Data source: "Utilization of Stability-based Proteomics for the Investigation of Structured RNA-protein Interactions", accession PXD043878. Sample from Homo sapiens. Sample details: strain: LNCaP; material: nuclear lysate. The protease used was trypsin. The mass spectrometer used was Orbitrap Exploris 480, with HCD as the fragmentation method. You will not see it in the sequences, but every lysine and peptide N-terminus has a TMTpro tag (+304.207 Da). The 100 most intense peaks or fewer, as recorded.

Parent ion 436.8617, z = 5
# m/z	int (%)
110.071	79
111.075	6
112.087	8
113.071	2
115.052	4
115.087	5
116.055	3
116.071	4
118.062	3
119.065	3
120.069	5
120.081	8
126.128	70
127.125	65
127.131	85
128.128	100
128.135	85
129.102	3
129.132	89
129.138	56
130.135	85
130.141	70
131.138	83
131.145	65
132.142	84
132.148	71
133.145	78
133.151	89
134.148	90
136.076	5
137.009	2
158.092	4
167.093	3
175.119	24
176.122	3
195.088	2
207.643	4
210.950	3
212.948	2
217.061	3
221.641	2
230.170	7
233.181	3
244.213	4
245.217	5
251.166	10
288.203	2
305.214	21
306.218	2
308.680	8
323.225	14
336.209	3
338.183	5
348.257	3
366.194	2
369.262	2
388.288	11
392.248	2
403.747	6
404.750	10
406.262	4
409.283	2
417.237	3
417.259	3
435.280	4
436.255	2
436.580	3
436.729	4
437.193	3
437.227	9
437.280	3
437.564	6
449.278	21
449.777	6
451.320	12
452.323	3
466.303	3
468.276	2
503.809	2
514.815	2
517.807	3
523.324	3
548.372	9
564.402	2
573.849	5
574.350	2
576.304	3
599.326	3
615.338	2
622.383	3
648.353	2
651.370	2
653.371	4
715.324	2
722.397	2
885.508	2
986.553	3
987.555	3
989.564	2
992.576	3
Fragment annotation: y(1) +K = 451.32, y(2) +P = 548.37, y(4)^2+ +LR = 409.28, y(5)^2+ +N = 466.30, y(6)^2+ +N = 523.32, y(7)^2+ +T = 573.85, y(10)^2+ +CGH = 722.40, b(1)^2+ +K = 369.26, b(3)^2+ +CG = 449.28, b(4)^2+ +H = 517.81, b(6)^3+ +TN = 417.24, y(6)-NH3^2+ = 514.82, Imm-H = 110.07, Imm-R-NH3 = 112.09, cleaved tag = 305.21, reporter = 126.13, reporter = 127.13, reporter = 127.13, reporter = 128.13, reporter = 128.14, reporter = 129.13, reporter = 129.14, reporter = 130.14, reporter = 130.14, reporter = 131.14, reporter = 131.15, reporter = 132.14, reporter = 132.15, reporter = 133.15, reporter = 133.15, reporter = 134.15, Imm-H isotope = 111.08, cleaved tag isotope = 306.22, b(3)^2+ isotope = 449.78, y(1) isotope = 452.32, y(7)^2+ isotope = 574.35
Proposed sequence: KCGHTNNLRPK, 0.99
Modified residues: only the fixed ones
Explained intensity: 84%
Cleavages seen: 8 of 10
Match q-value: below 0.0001
Protein match: Ubiquitin-ribosomal protein eL40 fusion protein (UBA52, P62987)
Residues: 114-124
Observed mass: 2179.272 Da